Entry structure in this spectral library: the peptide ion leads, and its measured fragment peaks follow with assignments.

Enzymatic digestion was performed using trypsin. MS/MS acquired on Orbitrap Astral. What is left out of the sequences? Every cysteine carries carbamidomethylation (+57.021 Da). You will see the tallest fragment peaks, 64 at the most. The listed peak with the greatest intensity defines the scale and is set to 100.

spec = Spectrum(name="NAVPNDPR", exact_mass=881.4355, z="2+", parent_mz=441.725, mass_to_charge=[110.071, 120.080, 129.102, 141.066, 158.092, 175.118, 186.087, 272.171, 285.155, 327.129, 598.293, 697.360], rel=[11, 13, 12, 12, 22, 18, 45, 100, 33, 16, 43, 18], ion=["", "", "", "", "a2", "y1", "b2", "y2", "b3", "internal-PND", "y5", "y6"])
Probability: 99%